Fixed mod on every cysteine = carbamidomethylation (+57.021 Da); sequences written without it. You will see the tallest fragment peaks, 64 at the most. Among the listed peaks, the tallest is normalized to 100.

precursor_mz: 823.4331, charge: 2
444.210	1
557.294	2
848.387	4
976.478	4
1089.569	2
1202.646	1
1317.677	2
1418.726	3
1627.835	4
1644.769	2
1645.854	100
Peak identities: y8 (848.387), y9 (976.478), y10 (1089.569), y11 (1202.646), y12 (1317.677), y13 (1418.726), b5 (444.210), b6 (557.294), precursor (1645.854)
Putative peptide: AGVTDIIKNNSGDSVR - 0.90
Theoretical neutral mass: 1644.8431 Da; Error: +5.2 ppm; Share of listed intensity explained: 95%; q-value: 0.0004; Specificity: one end was not made by the enzyme; Order not shown by the fragments: A1-V3, N9-R16

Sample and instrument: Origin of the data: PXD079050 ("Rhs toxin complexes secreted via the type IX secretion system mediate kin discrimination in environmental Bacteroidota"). The material is from Chryseobacterium nematophagum. The sample: material: culture supernatant (secreted proteins); time: overnight culture; extract: TCA precipitation. Cleavage enzyme: trypsin. Instrument | timsTOF HT.